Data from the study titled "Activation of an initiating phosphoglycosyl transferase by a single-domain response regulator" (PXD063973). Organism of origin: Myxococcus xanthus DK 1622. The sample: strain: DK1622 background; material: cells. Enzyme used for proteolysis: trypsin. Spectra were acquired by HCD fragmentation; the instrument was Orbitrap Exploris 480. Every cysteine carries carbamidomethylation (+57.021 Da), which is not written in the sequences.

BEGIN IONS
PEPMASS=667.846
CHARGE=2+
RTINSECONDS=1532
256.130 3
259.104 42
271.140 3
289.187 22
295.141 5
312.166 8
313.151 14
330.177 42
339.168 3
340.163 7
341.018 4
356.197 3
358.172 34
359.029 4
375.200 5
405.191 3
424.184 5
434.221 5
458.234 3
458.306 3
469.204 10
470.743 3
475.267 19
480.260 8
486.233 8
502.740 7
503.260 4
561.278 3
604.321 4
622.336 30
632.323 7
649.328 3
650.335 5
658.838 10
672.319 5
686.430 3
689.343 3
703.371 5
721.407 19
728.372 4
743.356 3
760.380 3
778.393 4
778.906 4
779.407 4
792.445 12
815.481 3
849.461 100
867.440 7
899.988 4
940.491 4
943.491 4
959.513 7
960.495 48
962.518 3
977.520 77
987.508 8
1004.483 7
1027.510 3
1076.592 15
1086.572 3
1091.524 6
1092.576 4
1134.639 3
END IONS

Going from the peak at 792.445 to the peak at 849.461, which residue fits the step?
That is a gap of 57.016, so it matches glycine (G) (residue mass 57.021).

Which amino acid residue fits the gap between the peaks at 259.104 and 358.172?
The match is valine (V): gap 99.068, residue mass 99.068.

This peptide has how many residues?
The peptide has 13 residues.

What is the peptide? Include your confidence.
GSNVQGAVFWAAK
Reliability: high

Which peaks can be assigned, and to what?
mz,ion
289.187,y3
475.267,y4
622.336,y5
721.407,y6
792.445,y7
849.461,y8
977.520,y9
1076.592,y10
259.104,b3
358.172,b4
486.233,b5
960.495,y9-NH3
340.163,b4-H2O
469.204,b5-NH3
330.177,a4
458.234,a5
658.838,parent-H2O^2+
405.191,internal FWA

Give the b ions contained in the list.
b3, b4 and b5.

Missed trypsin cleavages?
No missed sites.

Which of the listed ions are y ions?
y3, y4, y5, y6, y7, y8, y9 and y10.

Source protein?
Replication-associated recombination protein A (MXAN_2846, Q1D8G6), residues 269 to 281.